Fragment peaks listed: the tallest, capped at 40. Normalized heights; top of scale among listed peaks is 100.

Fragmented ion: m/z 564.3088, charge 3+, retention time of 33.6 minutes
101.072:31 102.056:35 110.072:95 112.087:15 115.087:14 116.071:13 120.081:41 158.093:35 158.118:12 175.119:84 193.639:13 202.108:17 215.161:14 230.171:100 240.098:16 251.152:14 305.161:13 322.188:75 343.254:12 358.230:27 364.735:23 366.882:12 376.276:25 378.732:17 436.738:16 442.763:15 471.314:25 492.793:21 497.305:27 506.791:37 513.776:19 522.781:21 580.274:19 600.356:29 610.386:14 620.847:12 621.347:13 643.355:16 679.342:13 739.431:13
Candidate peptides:
- (tmt)-RQLEQQVEEFR (confidence 99%)
Chemical formula: C70[13C]4H120N21[15N]O23
Calculated monoisotopic mass: 1689.9001 Da
Matched intensity: 58%
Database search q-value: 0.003
Protein match: Apolipoprotein A-IV (Apoa4, P06728)
Location: 294-304
Organism: Mus musculus
Matched peaks: 230.171 -> intact tag; 175.119 -> y1; 322.188 -> y2; 120.081 -> imm F; 506.791 -> b6²⁺; 158.093 -> y1-NH3; 102.056 -> imm E; 101.072 -> imm Q; 497.305 -> b2-NH3; 580.274 -> y4; 378.732 -> b4²⁺; 442.763 -> b5²⁺; 112.087 -> imm R-NH3; 610.386 -> b3-NH3; 679.342 -> y5; 621.347 -> b8²⁺ isotope; 305.161 -> y2-NH3; 739.431 -> b4-NH3; 193.639 -> b1²⁺; 620.847 -> b8²⁺

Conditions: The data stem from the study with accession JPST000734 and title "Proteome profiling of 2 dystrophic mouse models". Organism of origin: Mus musculus. Conditions of this sample: strain: C57BL/6 background; material: tibialis anterior muscle; health: mixed: healthy and Duchenne muscular dystrophy models; time: 16 weeks of age; multiplexed genotypes: wild type, mdx, mdx52 (3 mice each); fraction: IEF fraction 71. Proteolysis: trypsin. Precursors were fragmented using HCD; instrument: Q Exactive.